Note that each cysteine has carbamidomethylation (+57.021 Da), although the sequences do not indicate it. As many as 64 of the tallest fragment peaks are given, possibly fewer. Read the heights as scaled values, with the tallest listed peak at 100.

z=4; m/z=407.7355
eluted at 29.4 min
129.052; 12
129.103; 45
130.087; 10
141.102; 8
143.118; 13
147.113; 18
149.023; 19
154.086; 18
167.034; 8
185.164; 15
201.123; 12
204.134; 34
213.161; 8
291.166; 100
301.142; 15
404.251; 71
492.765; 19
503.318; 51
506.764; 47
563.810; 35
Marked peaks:
147.113: y1 +K
204.134: y2 +G
291.166: y3 +S
404.251: y4 +I
503.318: y5 +V
506.764: b9(2+)
129.103: y1-H2O
130.087: y1-NH3
185.164: VL-CO internal
201.123: TV internal
213.161: VL internal
Matches:
1. M[Oxidation]KVHKGDTVLVISGK (90%)
Modifications: oxidation on M1
Formula: C71H126N20O21S
Calculated monoisotopic mass: 1626.9127 Da
Matched intensity: 74%
Bonds covered: 6 of 14
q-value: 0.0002
Observed mass: 1626.913 Da
Order not fixed by the main ion series: M1-V9

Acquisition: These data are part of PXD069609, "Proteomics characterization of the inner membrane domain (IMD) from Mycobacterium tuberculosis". Sample organism: Mycobacterium tuberculosis TBR27. Sample details: material: inner membrane domain fraction; medium: Middlebrook 7H9 with OADC. enzyme=trypsin. The mass spectrometer used for acquisition was Q Exactive.